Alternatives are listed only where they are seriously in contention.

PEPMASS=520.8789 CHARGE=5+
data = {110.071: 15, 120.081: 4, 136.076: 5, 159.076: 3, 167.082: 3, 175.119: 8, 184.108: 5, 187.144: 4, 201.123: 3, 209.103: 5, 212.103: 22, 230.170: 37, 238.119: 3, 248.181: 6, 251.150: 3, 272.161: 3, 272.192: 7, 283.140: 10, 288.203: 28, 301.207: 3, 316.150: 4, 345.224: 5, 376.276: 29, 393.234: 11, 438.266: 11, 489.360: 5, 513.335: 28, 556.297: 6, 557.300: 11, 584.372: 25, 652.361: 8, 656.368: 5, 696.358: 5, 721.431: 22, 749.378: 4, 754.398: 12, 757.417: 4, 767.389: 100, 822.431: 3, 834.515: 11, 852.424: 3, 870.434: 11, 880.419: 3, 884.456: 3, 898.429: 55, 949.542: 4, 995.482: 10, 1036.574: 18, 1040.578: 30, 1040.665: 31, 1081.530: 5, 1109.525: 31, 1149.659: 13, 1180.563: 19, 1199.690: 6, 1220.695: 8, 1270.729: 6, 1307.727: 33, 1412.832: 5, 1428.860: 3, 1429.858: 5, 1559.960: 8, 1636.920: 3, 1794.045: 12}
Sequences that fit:
1) [TMT6plex]-AHVDDMPNALSALSDLHAHK[TMT6plex], confident
Modified residues: a TMT 6/10/11-plex tag on the N-terminus and a TMT 6/10/11-plex tag on K20
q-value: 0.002
From protein: Hemoglobin subunit alpha (HBA1, P69905)
Organism: Homo sapiens
Precursor neutral mass: 2599.358 Da
Peak annotations:
* 110.07 = Imm-H
* 159.08 = int SA
* 184.11 = int PN-28
* 201.12 = int LS
* 209.10 = int HA
* 212.10 = int PN
* 230.17 = whole tag
* 251.15 = int LH
* 272.16 = int ALS
* 283.14 = int PNA
* 301.21 = b1
* 316.15 = int LSD
* 376.28 = y1
* 438.27 = b2
* 513.34 = y2
* 584.37 = y3
* 652.36 = b4
* 721.43 = y4
* 749.38 = b5-18
* 767.39 = b5
* 834.52 = y5
* 870.43 = a6
* 880.42 = b6-18
* 898.43 = b6
* 949.54 = y6
* 995.48 = b7
* 1036.57 = y7
* 1081.53 = a8
* 1109.53 = b8
* 1149.66 = y8
* 1180.56 = b9
* 1220.70 = y9
* 1307.73 = y10

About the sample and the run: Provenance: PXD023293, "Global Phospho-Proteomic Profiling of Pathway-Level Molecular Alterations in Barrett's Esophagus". Taxon: Homo sapiens. Recorded for this sample: material: esophageal biopsy; multiplexed: Barrett's esophagus, paired adjacent normal and non-Barrett's control biopsies. Cleavage enzyme: trypsin. The peptides were measured on Q Exactive HF-X. Multiply charged fragments may be listed at their singly charged m/z, since the data were charge-deconvoluted.